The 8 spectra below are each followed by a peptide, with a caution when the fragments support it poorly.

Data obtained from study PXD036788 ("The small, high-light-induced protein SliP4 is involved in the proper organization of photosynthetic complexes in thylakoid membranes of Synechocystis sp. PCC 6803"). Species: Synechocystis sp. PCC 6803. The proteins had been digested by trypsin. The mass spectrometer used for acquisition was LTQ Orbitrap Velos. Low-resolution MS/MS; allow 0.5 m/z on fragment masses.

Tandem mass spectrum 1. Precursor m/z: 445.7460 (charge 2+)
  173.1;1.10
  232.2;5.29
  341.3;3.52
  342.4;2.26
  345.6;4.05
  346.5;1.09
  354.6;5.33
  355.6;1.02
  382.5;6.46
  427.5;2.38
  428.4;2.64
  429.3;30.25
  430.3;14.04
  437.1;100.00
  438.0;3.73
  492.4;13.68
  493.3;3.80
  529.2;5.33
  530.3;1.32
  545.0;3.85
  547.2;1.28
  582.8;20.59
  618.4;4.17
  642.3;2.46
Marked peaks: y2 232.2; y4 492.4; b6-17 529.2; b7-17 642.3; precursor-18^2+ 437.1; y4 isotope 493.3; b6-17 isotope 530.3
Potential peptides:
* QGGGVFLGR: 0.90
Explained intensity: 55%; From protein: ATP-dependent zinc metalloprotease FtsH 3 (ftsH3, P72991)

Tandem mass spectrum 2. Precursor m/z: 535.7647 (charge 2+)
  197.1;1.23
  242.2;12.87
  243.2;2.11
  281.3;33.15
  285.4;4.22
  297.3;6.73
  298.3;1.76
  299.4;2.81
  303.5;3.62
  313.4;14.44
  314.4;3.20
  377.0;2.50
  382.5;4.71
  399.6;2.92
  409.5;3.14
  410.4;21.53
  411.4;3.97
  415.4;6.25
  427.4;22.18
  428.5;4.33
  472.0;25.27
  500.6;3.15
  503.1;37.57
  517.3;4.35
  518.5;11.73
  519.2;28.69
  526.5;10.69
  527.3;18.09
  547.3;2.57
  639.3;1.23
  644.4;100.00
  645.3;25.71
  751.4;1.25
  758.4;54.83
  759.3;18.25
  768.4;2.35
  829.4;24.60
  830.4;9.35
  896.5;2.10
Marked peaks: y4 547.3; y5 644.4; y6 758.4; y7 829.4; y8^2+ 472.0; b3 242.2; b5 427.4; b7 639.3; b8 768.4; b9 896.5; b8-17 751.4; b5 isotope 428.5; y5 isotope 645.3; y6 isotope 759.3; y7 isotope 830.4
Potential peptides:
* GAIANPDEQR: 0.99
Explained intensity: 57%; From protein: Glucose-6-phosphate isomerase (pgi, P52983)

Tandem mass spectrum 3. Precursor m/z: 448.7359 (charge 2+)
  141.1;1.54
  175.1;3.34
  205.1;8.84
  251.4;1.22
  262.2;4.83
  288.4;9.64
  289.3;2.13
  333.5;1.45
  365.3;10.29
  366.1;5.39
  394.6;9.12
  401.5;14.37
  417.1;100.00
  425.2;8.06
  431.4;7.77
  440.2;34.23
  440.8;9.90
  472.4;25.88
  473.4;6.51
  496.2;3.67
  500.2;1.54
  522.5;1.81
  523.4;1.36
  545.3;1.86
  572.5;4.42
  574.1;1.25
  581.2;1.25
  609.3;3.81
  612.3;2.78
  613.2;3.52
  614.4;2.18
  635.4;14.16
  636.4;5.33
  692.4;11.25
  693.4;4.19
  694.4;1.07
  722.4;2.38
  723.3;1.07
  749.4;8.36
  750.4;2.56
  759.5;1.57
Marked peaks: y1 175.1; y2 288.4; y3 401.5; y4 472.4; y5 635.4; y6 692.4; y7 749.4; b2 205.1; b3 262.2; b4 425.2; b5 496.2; b6 609.3; b7 722.4; precursor-18^2+ 440.2; y4 isotope 473.4; y5 isotope 636.4; y6 isotope 693.4; b7 isotope 723.3; y7 isotope 750.4
Potential peptides:
* M(ox)GGYALLR: 0.99
Explained intensity: 50%; From protein: NAD(P)H-quinone oxidoreductase chain 4-1 (ndhD1, P32421)

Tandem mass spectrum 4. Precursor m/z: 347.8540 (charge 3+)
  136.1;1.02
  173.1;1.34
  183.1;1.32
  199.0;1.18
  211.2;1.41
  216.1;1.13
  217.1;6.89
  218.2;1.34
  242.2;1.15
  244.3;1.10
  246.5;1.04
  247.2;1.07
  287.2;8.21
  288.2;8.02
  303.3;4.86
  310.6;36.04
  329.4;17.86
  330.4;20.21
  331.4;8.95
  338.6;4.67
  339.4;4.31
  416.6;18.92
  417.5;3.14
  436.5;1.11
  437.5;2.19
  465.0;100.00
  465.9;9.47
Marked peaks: y3 437.5; y7^2+ 416.6; y8^2+ 465.0; y8^3+ 310.6; b6^2+ 303.3
Potential peptides:
* IPAGEHYVR: 0.95
Explained intensity: 60%; From protein: NAD(P)H-quinone oxidoreductase subunit H (ndhH, P27724)

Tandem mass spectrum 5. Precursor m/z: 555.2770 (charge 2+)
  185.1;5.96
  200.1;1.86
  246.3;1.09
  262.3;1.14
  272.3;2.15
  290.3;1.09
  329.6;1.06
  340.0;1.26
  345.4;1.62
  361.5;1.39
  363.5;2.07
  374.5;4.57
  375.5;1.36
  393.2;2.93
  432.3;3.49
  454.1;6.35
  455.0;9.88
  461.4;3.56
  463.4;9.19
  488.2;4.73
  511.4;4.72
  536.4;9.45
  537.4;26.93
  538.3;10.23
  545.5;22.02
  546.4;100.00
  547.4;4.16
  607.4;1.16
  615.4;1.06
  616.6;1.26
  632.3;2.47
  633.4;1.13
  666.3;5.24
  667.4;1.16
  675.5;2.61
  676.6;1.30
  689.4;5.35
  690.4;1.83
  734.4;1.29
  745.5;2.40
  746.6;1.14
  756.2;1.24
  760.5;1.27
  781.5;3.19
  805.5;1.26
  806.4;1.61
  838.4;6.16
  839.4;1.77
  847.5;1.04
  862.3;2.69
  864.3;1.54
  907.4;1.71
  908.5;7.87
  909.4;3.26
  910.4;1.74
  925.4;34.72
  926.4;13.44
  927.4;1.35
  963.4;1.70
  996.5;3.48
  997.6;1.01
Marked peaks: y6 666.3; y7 781.5; y8 838.4; y9 925.4; y9^2+ 463.4; y10 996.5; b2 185.1; b3 272.3; y9-17 908.5; precursor-18^2+ 546.4; y6 isotope 667.4; y8 isotope 839.4; y9-17 isotope 909.4; y9 isotope 926.4; y10 isotope 997.6
Potential peptides:
* LASGDYEGAVK: 0.99
Explained intensity: 54%; From protein: Ssl1046 protein (ssl1046, P74772)

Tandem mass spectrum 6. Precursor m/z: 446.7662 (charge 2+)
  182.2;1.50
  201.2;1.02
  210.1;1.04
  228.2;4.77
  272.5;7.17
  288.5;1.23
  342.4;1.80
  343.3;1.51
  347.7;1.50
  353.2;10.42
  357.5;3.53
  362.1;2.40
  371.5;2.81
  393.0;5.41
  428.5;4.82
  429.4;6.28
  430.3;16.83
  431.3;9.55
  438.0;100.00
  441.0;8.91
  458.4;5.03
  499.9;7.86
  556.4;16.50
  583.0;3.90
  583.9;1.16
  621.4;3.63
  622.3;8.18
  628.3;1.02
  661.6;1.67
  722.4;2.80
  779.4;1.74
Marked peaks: y4 458.4; y5 621.4; y6 722.4; precursor-18^2+ 438.0
Potential peptides:
* LGTYGLLR: 0.50
* LGTYGIIR: 0.50

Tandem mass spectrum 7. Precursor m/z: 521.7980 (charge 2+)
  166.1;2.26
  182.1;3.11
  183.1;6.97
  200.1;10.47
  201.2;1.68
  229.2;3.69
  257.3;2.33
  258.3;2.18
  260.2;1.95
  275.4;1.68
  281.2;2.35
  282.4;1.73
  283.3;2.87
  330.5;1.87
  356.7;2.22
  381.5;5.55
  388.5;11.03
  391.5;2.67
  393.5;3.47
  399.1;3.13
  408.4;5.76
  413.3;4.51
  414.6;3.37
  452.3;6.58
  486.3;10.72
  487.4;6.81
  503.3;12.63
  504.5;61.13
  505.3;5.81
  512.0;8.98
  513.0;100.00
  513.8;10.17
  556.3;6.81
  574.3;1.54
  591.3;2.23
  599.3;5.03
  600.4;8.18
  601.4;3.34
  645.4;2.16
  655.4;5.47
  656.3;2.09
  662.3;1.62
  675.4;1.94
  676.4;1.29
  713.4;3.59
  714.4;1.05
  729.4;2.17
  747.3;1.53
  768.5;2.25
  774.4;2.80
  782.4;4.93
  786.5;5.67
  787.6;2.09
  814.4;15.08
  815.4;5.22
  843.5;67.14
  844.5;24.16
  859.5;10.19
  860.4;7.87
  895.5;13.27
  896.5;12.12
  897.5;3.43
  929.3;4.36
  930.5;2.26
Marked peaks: y4 487.4; y5 600.4; y6 729.4; y7 786.5; y8 843.5; y9^2+ 486.3; b2 200.1; b6 556.3; b7 655.4; b2-18 182.1; b2-17 183.1; a3 229.2; precursor-18^2+ 513.0; y5 isotope 601.4; b7 isotope 656.3; y7 isotope 787.6; y8 isotope 844.5
Potential peptides:
* AQGGELVLQK: 0.99
Explained intensity: 50%; From protein: Prohibitin (phb, P72754)

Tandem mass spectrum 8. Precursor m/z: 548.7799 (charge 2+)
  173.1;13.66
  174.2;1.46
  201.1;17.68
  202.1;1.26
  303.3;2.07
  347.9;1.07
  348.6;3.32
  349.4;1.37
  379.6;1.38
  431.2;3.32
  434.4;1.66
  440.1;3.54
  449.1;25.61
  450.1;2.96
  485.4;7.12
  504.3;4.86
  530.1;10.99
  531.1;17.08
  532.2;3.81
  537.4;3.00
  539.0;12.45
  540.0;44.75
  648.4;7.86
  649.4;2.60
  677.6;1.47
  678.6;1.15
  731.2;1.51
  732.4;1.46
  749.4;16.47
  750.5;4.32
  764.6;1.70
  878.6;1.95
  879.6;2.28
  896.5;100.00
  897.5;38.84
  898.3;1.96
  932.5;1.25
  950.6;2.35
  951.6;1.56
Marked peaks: y6 648.4; y7 749.4; y8 896.5; b2 201.1; b9 950.6; y8-17 879.6; b4-18 431.2; a2 173.1; y8^2+ or b4 449.1; precursor-18^2+ 540.0; y6 isotope 649.4; y7 isotope 750.5; y8 isotope 897.5; b9 isotope 951.6
Potential peptides:
* TVFTSDEAVK: 0.90
Explained intensity: 75%; From protein: Dihydrolipoyl dehydrogenase (lpdA, P72740)